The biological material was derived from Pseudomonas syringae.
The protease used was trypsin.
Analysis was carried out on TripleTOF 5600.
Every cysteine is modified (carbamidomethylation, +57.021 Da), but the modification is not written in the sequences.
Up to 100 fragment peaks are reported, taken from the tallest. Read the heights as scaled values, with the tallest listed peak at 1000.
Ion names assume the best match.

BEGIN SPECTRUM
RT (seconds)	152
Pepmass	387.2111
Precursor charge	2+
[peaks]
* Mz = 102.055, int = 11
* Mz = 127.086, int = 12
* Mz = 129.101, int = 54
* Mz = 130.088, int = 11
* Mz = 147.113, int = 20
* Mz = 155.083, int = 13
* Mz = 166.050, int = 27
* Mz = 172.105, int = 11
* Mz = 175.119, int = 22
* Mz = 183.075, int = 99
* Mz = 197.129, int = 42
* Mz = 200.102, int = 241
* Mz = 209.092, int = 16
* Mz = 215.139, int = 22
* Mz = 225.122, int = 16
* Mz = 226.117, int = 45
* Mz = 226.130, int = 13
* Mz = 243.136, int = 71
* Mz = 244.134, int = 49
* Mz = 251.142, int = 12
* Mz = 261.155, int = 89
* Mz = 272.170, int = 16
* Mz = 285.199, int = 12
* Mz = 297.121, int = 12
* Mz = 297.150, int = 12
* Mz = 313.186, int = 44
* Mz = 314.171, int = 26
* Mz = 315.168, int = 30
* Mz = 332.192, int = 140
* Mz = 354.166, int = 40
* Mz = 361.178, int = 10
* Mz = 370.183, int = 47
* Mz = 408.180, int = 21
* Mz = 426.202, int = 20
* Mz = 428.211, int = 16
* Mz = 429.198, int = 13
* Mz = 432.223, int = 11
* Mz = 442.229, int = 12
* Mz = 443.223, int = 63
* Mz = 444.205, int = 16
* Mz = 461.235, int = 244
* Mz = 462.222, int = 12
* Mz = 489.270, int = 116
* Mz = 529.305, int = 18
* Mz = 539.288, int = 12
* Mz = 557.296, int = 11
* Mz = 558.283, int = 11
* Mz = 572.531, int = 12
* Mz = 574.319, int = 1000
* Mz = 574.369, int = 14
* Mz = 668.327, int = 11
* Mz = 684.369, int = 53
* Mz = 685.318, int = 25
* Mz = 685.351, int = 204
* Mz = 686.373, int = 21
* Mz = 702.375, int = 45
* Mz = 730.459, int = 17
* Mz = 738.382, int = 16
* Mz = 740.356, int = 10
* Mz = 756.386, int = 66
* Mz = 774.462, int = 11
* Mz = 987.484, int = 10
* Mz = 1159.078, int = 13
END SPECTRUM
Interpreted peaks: y1 +K (147.113), y2 +N (261.155), y3 +A (332.192), y4 +E (461.235), y5 +I (574.319), y6 +Q (702.375), b2 +AQ (200.102), b3 +I (313.186), b4 +E (442.229), y1-H2O (129.101), y1-NH3 (130.088), y3-NH3 (315.168), y4-H2O (443.223), y4-NH3 (444.205), y5-NH3 (557.296), y6-H2O (684.369), y6-NH3 (685.351), b2-NH3 (183.075), a2 (172.105), int. IEA (314.171), int. IEAN (428.211), Imm-E (102.055)
Potential peptides:
1) AQIEANK, probability 99%
Mods: none
Elemental formula: C32H56N10O12
Calculated monoisotopic mass: 772.4079 Da
Precursor mass error: -0.3 ppm
Cleavages seen: 6 of 6
Measured neutral mass: 772.408 Da
Stretches of unproven order: none